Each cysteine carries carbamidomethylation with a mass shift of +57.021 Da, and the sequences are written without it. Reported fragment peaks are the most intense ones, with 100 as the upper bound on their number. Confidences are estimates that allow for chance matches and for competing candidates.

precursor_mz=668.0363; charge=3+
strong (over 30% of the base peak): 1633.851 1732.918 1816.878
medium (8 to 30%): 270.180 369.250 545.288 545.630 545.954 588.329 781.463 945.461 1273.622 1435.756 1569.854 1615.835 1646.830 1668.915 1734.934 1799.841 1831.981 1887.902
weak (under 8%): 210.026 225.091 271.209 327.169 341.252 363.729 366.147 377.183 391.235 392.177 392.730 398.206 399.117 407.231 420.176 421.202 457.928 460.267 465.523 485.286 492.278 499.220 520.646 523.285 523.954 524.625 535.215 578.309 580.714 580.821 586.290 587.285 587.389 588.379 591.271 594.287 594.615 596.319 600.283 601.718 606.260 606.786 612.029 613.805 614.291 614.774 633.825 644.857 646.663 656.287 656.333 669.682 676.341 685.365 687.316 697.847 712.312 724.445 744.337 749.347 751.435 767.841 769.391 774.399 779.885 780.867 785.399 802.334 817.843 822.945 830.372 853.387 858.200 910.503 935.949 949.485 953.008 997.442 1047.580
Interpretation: VAVVPTM(ox)GALHEGHLSLVR
Assignment confidence: secure
Modifications: oxidation on M7 | Chemical formula: C88H148N26O25S | Calculated mass: 2001.0830 Da | Precursor error: +2.0 ppm | Bonds covered: 12 of 18 | Protein: Pantothenate synthetase (panC, Q9A6C8) | Location: 27-45 | Organism: Caulobacter vibrioides | Neutral mass: 2001.087 Da | Stretches of unproven order: V1-A2, P5-T6, G8-A9, L15-S16, L17-R19
Ions assigned: b3 = 270.180; a4 = 341.252; b4 = 369.250; y7++ = 391.235; y16+++ = 578.309; y10++ = 580.821; internal PTM(ox)GAL = 587.285; y5 = 587.389; y12++ = 644.857; y6 = 724.445; y7 = 781.463; y8 = 910.503; y9 = 1047.580; y13 = 1435.756; y15-CH4SO = 1569.854; b16 = 1615.835; y15 = 1633.851; y16-CH4SO = 1668.915; y16 = 1732.918; y17 = 1831.981

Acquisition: The origin of the sample is Caulobacter vibrioides NA1000. Peptides were produced with trypsin as the protease. Data were collected on timsTOF Pro.